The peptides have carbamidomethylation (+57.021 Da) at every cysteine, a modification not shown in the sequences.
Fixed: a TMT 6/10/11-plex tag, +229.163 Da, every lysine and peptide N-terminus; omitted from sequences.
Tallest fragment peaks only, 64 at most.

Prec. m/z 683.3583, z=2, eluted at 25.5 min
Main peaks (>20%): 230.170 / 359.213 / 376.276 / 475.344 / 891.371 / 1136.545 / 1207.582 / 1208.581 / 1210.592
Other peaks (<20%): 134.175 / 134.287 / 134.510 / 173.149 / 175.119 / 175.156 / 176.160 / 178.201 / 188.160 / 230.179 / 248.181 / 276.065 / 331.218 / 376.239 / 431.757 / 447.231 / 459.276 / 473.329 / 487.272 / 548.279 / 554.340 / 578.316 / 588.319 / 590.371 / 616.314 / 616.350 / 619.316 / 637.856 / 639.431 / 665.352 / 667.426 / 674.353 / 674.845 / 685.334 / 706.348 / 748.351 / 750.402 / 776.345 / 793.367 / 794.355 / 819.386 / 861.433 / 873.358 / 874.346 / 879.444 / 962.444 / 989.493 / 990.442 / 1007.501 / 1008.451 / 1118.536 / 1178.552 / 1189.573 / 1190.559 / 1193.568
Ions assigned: 376.28 y1 +K, 475.34 y2 +V, 879.44 y5 +DCE, 1007.50 y6 +Q, 359.21 b1 +E, 487.27 b2 +Q, 891.37 b5 +DCE, 990.44 b6 +V, 861.43 y5-H2O, 989.49 y6-H2O, 873.36 b5-H2O, 874.35 b5-NH3, 331.22 a1, 459.28 a2, 962.44 a6, 674.35 prec-H2O++, 674.85 prec-NH3++, 276.07 internal DC, 230.17 cleaved tag
Peptide candidates:
  EQDCEVK: 65%
Neutral mass: 1364.702 Da

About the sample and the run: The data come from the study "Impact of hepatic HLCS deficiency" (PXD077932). Species sampled: Mus musculus. Experimental condition: run type: fraction series; material: liver; genotype: Hlcs floxed; time: 24 h fasted; tmt mix: eGFP-injected control and iCre-injected Hlcs liver knockout; fraction: 5. Cleavage enzyme: trypsin. Instrument: Orbitrap Fusion Lumos; fragmentation: HCD.